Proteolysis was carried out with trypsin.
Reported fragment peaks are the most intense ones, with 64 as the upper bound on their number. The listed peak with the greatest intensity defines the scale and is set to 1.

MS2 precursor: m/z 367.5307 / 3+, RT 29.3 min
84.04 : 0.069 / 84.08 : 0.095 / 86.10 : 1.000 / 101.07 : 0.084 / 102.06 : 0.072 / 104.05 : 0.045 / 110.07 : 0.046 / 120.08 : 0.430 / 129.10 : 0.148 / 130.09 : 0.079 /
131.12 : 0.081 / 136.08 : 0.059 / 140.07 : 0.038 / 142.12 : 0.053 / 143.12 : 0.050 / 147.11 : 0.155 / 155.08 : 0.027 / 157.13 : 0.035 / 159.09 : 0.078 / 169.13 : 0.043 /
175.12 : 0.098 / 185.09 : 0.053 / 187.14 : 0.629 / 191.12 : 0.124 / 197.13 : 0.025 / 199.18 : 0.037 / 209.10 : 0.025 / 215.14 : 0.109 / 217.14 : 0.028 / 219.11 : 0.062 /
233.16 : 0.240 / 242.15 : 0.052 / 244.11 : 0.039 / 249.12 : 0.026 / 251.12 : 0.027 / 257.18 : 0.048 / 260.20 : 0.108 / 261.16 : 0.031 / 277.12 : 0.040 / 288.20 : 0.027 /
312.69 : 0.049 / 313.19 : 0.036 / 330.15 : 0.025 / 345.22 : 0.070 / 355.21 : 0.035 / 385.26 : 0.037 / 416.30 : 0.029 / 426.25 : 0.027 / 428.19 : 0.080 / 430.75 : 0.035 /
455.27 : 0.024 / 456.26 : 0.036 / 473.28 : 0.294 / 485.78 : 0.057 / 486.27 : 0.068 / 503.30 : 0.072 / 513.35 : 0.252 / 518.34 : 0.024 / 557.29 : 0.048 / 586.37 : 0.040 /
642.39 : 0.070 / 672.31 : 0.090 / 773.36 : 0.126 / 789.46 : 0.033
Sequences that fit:
- TIITDMAHAK (confident)
Modifications: none
Elemental formula: C47H81N13O15S
Calculated mass: 1099.5696 Da
Share of listed intensity explained: 43%
Backbone bonds with an ion: 7 of 9
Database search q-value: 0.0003
Neutral mass: 1099.570 Da
Ions assigned: imm. K-NH3 (84.08); imm. L/I (86.10); imm. M (104.05); imm. H (110.07); y1-H2O (129.10); y1-NH3 (130.09); y1 (147.11); a2 (187.14); b2-H2O (197.13); b2 (215.14); y3 (355.21); y4 (426.25); y5 (557.29); y6 (672.31); y7 (773.36)